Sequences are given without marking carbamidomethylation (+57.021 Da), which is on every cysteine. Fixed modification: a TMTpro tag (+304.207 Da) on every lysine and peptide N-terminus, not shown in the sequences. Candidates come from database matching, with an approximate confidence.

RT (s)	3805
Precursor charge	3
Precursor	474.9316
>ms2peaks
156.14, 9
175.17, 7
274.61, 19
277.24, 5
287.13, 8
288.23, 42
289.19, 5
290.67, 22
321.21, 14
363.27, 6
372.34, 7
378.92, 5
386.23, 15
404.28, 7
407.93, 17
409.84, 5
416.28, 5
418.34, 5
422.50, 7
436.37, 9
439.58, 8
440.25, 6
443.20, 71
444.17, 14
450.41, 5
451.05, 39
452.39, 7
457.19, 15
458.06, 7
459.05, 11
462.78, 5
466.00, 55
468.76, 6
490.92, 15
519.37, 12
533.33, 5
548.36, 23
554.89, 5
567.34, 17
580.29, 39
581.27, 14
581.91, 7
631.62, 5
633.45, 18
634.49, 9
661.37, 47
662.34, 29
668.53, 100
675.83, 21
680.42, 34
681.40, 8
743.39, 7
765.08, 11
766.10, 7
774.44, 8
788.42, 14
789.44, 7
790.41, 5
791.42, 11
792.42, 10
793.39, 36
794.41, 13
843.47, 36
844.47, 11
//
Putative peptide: VYLYHGPNR, probability 0.99
Modifications: only the fixed ones; Chemical formula: C60[13C]7H100N16[15N]2O16; Calculated mass: 1421.7740 Da; Backbone bonds with an ion: 7 of 8; From protein: Transcription termination factor 2 (TTF2, Q9UNY4); Position in protein: 671-679; Species: Homo sapiens
Identified fragments: 175.17 y1 | 290.67 y5²⁺ | 372.34 y6²⁺ | 386.23 y3 | 404.28 b1 | 443.20 y4 | 444.17 y4 13C | 490.92 b5²⁺ | 519.37 b6²⁺ | 567.34 b2 | 580.29 y5 | 581.27 y5 13C | 680.42 b3 | 681.40 b3 13C | 743.39 y6 | 843.47 b4 | 844.47 b4 13C

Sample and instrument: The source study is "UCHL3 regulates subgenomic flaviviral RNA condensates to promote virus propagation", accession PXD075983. Species of origin: Homo sapiens. The protein sample was treated with trypsin for digestion. Fragmentation was carried out by CID, with Q Exactive HF as the instrument. Fragment tolerance: 0.5 m/z.